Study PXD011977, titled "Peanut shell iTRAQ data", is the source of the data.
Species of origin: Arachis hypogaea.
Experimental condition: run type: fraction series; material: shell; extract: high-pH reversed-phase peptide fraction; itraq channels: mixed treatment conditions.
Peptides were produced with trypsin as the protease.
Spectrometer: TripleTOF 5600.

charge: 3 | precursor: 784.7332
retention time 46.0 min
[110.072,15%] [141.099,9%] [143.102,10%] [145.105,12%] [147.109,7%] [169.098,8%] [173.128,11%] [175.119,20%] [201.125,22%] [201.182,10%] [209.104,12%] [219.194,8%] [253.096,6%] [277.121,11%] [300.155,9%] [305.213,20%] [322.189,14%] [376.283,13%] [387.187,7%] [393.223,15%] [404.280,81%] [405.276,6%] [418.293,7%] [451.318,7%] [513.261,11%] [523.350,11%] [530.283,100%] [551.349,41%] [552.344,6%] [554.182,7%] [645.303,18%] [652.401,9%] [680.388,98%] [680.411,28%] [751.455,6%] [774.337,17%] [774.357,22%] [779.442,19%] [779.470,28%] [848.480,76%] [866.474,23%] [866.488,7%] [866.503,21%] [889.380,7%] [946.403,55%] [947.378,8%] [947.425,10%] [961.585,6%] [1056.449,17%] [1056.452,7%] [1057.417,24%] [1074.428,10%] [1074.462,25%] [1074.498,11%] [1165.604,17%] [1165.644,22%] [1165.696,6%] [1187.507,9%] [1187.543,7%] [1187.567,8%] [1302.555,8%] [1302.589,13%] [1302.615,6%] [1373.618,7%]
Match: [+304.2054]-VFEVSLADLQGDEDHAFR - almost certain
Modifications: an iTRAQ 8-plex tag on the N-terminus
Matched intensity: 72%
Measured neutral mass: 2351.178 Da
Order not shown by the fragments: none
Explained peaks:
imm. H	110.072
int. SL-CO	173.128
y1	175.119
int. SL	201.125
int. HA	209.104
int. FE	277.121
int. LAD	300.155
cleaved tag	305.213
y2	322.189
a1	376.283
int. SLAD	387.187
y3	393.223
b1	404.280
y4-NH3	513.261
a2	523.350
y4	530.283
b2	551.349
y5	645.303
a3	652.401
b3	680.388
y6	774.357
b4	779.470
b5-H2O	848.480
b5	866.488
y7	889.380
y8	946.403
b6-H2O	961.585
y9-H2O	1056.449
y9-NH3	1057.417
y9	1074.462
b8	1165.644
y10	1187.543
y11	1302.555
y12	1373.618